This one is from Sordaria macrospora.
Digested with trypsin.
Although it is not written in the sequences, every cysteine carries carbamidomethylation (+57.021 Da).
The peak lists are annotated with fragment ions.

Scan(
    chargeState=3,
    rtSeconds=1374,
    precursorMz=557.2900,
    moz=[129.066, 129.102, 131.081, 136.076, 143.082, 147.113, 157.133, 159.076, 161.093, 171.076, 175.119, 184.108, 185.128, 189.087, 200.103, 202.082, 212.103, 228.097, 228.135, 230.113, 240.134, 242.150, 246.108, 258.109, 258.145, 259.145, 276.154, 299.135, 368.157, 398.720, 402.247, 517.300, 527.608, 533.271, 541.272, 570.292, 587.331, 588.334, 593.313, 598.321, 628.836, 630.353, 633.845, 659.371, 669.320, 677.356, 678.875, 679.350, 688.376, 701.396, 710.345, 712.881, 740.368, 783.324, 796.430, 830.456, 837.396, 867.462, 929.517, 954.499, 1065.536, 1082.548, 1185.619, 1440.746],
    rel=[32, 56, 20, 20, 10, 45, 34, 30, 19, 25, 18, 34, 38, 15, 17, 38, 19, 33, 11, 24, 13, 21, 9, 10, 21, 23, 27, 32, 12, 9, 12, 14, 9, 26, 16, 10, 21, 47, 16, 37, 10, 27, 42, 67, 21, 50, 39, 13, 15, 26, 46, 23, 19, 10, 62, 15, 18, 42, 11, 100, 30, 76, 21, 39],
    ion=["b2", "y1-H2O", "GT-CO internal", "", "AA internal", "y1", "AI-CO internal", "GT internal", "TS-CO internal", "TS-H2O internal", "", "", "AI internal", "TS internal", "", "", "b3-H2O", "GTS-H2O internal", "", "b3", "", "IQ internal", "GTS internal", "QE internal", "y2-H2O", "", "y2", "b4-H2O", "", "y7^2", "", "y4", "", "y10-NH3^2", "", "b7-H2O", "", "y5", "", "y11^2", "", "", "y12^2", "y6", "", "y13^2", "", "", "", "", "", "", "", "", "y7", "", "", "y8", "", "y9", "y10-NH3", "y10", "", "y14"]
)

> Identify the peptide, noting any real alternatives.
AGTSSAIQSAHAALQEK
Estimated confidence: 99%

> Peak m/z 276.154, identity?
The peak at m/z 276.154 is assigned to y2, which represents the last 2 residues (EK), charge 1+.